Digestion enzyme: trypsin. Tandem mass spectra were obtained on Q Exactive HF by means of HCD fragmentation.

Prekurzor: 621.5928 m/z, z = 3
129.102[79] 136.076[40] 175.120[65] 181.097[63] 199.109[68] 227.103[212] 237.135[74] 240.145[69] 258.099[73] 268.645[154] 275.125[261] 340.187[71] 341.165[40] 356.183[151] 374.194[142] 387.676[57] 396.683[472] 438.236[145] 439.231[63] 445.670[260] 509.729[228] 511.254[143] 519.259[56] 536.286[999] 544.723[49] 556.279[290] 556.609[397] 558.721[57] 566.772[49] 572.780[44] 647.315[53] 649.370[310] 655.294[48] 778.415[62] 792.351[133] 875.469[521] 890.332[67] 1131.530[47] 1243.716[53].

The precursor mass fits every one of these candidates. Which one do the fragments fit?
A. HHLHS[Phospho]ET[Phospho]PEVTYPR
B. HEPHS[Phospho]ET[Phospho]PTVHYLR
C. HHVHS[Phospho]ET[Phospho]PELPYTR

It's C: HHVHS[Phospho]ET[Phospho]PELPYTR. Ion matches (b and y): 4 for A, 1 for B and 11 for C.

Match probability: 99%
Peak identities: [(136.076, "imm Y"), (175.120, "y_1"), (199.109, "int(PE-CO)"), (227.103, "int(PE)"), (237.135, "int(HV)"), (268.645, "y_4 2+"), (275.125, "b_2"), (340.187, "int(PEL)"), (356.183, "b_3-H2O"), (374.194, "b_3"), (438.236, "y_7 2+"), (439.231, "y_3"), (445.670, "b_7-H3PO4 2+"), (511.254, "b_4"), (519.259, "y_4-NH3"), (536.286, "y_4"), (558.721, "b_9-H3PO4 2+"), (649.370, "y_5"), (778.415, "y_6"), (875.469, "y_7"), (890.332, "b_7-H3PO4")]